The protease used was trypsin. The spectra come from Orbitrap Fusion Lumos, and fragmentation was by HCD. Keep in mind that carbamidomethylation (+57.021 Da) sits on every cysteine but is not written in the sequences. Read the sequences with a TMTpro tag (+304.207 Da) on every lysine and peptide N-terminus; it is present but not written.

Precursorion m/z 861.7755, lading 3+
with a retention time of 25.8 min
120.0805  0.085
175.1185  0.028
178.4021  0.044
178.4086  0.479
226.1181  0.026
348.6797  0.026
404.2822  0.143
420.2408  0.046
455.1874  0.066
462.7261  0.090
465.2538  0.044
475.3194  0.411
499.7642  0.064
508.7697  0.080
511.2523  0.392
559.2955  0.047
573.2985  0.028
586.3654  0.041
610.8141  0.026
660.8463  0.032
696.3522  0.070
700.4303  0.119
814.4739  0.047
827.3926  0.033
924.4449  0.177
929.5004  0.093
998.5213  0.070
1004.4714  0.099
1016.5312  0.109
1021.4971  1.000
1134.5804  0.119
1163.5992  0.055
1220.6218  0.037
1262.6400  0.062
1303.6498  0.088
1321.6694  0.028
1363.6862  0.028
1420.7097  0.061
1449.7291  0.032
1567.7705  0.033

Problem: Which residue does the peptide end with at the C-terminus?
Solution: The residue is arginine (R).

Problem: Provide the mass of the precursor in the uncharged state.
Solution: The expression (m/z − 1.00728) × 3 evaluates to 2582.305 Da.

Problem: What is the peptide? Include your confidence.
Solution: VAPQNDSFGTQLPPMHQQQR (99%)

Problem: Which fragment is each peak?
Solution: [(120.0805, "imm(F)"), (175.1185, "y1"), (226.1181, "internal PQ"), (348.6797, "y5++"), (404.2822, "b1"), (455.1874, "internal PQND"), (462.7261, "y7++"), (475.3194, "b2"), (511.2523, "y8++"), (559.2955, "y4"), (696.3522, "y5"), (700.4303, "b4"), (814.4739, "b5"), (827.3926, "y6"), (924.4449, "y7"), (929.5004, "b6"), (998.5213, "b7-H2O"), (1004.4714, "y8-NH3"), (1016.5312, "b7"), (1021.4971, "y8"), (1134.5804, "y9"), (1163.5992, "b8"), (1220.6218, "b9"), (1262.6400, "y10"), (1303.6498, "b10-H2O"), (1321.6694, "b10"), (1363.6862, "y11"), (1420.7097, "y12"), (1449.7291, "b11"), (1567.7705, "y13")]

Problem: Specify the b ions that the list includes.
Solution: b1, b2, b4, b5, b6, b7, b8, b9, b10 and b11.

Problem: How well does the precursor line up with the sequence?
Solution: Theoretical m/z = 861.7734, thus error = +2.4 ppm.

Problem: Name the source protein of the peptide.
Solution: Isoform 2 of Far upstream element-binding protein 1 (FUBP1, Q96AE4-2), residues 78 to 97.

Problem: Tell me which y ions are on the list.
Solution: y1, y4, y5, y6, y7, y8, y9, y10, y11, y12 and y13.